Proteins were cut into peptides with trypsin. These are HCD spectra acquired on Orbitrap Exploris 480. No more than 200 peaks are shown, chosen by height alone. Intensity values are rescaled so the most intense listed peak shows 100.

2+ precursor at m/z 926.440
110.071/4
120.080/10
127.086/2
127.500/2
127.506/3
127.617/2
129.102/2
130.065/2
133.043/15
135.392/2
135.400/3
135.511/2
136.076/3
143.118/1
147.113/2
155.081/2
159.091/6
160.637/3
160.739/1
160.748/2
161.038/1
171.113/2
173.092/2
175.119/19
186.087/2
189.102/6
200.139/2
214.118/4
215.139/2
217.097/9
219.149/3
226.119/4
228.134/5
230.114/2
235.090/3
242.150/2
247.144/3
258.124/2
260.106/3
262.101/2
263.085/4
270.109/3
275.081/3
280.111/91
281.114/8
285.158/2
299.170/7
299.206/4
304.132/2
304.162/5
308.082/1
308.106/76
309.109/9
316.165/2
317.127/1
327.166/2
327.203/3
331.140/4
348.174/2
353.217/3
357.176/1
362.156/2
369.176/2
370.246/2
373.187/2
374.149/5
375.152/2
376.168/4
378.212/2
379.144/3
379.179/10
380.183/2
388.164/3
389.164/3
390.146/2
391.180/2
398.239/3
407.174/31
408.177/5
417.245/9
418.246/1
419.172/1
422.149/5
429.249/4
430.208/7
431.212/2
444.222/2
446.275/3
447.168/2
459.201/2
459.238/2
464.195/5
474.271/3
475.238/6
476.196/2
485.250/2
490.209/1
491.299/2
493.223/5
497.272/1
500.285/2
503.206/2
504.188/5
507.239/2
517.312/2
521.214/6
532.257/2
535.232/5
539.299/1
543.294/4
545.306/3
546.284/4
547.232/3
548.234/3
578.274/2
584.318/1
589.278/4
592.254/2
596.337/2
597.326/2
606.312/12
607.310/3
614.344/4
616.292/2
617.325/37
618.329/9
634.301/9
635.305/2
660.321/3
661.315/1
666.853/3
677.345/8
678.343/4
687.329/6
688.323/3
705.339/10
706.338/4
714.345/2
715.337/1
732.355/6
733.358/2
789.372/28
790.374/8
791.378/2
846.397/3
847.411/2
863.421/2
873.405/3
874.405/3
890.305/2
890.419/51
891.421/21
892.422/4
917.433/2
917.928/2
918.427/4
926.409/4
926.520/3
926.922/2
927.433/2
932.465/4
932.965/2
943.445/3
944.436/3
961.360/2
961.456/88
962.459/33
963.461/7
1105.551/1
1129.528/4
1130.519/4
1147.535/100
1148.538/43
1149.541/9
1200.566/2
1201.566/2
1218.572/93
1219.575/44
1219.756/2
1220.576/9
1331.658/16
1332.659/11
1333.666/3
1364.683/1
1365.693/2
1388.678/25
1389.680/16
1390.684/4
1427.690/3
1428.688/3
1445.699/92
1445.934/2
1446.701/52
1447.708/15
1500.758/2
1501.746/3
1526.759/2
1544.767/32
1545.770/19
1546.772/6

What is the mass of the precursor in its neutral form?
Neutral mass: 1850.865 Da; formula: (m/z − 1.00728) × 2.

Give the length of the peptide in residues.
A total of 17 residues.

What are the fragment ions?
175.119  y1 +R
304.162  y2 +E
417.245  y3 +L
546.284  y4 +E
617.325  y5 +A
732.355  y6 +D
789.372  y7 +G
890.419  y8 +T
961.456  y9 +A
1147.535  y10 +W
1218.572  y11 +A
1331.658  y12 +L
1388.678  y13 +G
1445.699  y14 +G
1544.767  y15 +V
308.106  b2 +C(cam)F
407.174  b3 +V
464.195  b4 +G
521.214  b5 +G
634.301  b6 +L
705.339  b7 +A
714.345  y6-H2O
943.445  y9-H2O
1129.528  y10-H2O
1200.566  y11-H2O
1427.690  y14-H2O
1526.759  y15-H2O
389.164  b3-H2O
503.206  b5-H2O
616.292  b6-H2O
687.329  b7-H2O
873.405  b8-H2O
944.436  b9-H2O
133.043  a1
280.111  a2
379.179  a3
493.223  a5
677.345  a7
917.433  prec-H2O^2
143.118  int(GL-CO)
155.081  int(AT-H2O)
171.113  int(GL)
173.092  int(AT)
214.118  int(VGG)
219.149  int(FV-CO)
228.134  int(GGL)
230.114  int(ATG)
242.150  int(GLA)
247.144  int(FV)
258.124  int(AW)
299.170  int(GGLA)
327.203  int(VGGL)
430.208  int(AWAT)
120.080  immonium F
159.091  immonium W
281.114  a2 iso1
309.109  b2 iso1
380.183  a3 iso1
408.177  b3 iso1
418.246  y3 iso1
431.212  int(AWAT) iso1
618.329  y5 iso1
635.305  b6 iso1
678.343  a7 iso1
706.338  b7 iso1
733.358  y6 iso1
790.374  y7 iso1
791.378  y7 iso2
874.405  b8-H2O iso1
891.421  y8 iso1
892.422  y8 iso2
917.928  prec-H2O^2 iso1
918.427  prec-H2O^2 iso2
962.459  y9 iso1
963.461  y9 iso2
1148.538  y10 iso1
1149.541  y10 iso2
1201.566  y11-H2O iso1
1219.575  y11 iso1
1220.576  y11 iso2
1332.659  y12 iso1
1333.666  y12 iso2
1389.680  y13 iso1
1390.684  y13 iso2
1428.688  y14-H2O iso1
1446.701  y14 iso1
1447.708  y14 iso2
1545.770  y15 iso1
1546.772  y15 iso2

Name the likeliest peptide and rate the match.
C(cam)FVGGLAWATGDAELER
Confidence in the match: high, 99%
Other candidates: -

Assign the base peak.
m/z 1147.535 corresponds to y10, i.e. the last 10 residues (WATGDAELER), charge 1+.